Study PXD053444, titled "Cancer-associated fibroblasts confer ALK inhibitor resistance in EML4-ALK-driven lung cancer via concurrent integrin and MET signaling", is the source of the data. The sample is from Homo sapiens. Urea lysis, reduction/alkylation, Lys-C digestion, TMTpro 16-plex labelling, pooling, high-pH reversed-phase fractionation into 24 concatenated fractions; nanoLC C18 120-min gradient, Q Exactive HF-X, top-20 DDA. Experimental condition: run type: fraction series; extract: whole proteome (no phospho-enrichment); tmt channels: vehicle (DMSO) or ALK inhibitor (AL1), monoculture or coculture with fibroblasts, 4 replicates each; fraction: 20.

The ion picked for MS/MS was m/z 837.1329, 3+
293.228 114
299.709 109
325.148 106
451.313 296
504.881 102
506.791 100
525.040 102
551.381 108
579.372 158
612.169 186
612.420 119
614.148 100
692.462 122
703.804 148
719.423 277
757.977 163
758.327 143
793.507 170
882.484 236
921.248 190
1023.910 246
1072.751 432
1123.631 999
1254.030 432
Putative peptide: (+304.21)-LATEYAAVPFDSFTLQK(+304.21)
Assignment confidence: strong
Modifications: a TMTpro tag on the N-terminus and a TMTpro tag on K17 | Elemental formula: C105[13C]14H183N21[15N]4O33 | Precursor error: +0.3 ppm | Matched intensity: 44% | Cleavages seen: 7 of 16 | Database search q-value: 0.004 | From protein: Chondroitin sulfate N-acetylgalactosaminyltransferase 1 (CSGALNACT1, Q8TDX6) | Position in protein: 139-155 | Measured neutral mass: 2508.377 Da
Fragment ions:
ion	m/z
y1	451.313
y2	579.372
y3	692.462
b4	719.423
y4	793.507
b5	882.484
b8	1123.631